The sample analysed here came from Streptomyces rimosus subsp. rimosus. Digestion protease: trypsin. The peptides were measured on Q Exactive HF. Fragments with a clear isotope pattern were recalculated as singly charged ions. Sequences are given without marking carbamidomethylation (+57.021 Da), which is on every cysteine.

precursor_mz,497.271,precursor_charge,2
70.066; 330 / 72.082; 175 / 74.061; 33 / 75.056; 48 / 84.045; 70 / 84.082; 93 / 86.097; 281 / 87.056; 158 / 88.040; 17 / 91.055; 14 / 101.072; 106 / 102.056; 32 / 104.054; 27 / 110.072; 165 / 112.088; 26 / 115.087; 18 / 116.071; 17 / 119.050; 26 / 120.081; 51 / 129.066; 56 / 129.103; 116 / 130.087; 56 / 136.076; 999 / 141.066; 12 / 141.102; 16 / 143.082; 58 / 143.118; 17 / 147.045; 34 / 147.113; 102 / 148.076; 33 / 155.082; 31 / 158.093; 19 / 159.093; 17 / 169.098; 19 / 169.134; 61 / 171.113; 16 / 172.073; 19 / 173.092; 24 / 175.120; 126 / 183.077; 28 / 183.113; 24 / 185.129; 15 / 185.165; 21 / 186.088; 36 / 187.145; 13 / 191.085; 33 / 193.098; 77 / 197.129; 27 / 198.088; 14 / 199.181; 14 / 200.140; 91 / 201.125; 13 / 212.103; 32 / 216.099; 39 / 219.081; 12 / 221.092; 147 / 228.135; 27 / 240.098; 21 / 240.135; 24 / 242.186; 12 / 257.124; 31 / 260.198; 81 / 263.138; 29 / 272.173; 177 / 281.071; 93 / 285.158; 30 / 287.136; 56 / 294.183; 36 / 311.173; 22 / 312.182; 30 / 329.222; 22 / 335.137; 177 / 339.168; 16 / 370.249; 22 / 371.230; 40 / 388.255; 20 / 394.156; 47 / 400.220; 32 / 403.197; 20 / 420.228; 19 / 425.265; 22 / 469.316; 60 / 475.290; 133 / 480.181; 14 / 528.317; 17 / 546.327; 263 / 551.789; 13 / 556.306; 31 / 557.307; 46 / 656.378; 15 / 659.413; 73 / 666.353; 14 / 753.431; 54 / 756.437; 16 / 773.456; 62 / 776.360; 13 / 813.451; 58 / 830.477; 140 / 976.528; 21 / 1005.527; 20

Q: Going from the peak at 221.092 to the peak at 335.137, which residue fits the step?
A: The spacing of 114.045 matches asparagine (N), whose residue mass is 114.043.

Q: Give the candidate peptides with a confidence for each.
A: YGNIASQLK
ID confidence: high
Lower-ranked matches: nothing close

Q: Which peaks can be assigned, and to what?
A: 147.11 [y1+ +K], 260.20 [y2+ +L], 388.26 [y3+ +Q], 475.29 [y4+ +S], 546.33 [y5+ +A], 659.41 [y6+ +I], 773.46 [y7+ +N], 830.48 [y8+ +G], 221.09 [b2+ +YG], 335.14 [b3+ +N], 129.10 [y1-H2O+], 130.09 [y1-NH3+], 242.19 [y2-H2O+], 370.25 [y3-H2O+], 371.23 [y3-NH3+], 528.32 [y5-H2O+], 813.45 [y8-NH3+], 193.10 [a2+], 172.07 [internal-GN], 185.13 [internal-IA], 198.09 [internal-SQ-H2O], 200.14 [internal-NI-CO], 216.10 [internal-SQ], 228.14 [internal-NI], 285.16 [internal-GNI], 287.14 [internal-ASQ], 400.22 [internal-IASQ], 84.05 [imm(Q-NH3)], 84.08 [imm(K-NH3)], 86.10 [imm(L/I)], 87.06 [imm(N)], 101.07 [imm(Q)], 136.08 [imm(Y)]

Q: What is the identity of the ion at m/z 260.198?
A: m/z 260.198 is due to y2+, that is, the last 2 residues (LK), charge 1+.

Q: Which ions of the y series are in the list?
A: y1, y2, y3, y4, y5, y6, y7 and y8.

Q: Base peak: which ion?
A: m/z 136.076, ion imm(Y), the immonium ion of tyrosine.

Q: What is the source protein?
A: NAD(P)H dehydrogenase (Quinone) (SRIMR7_17385, A0ABY3Z0U8), residues 102 to 110.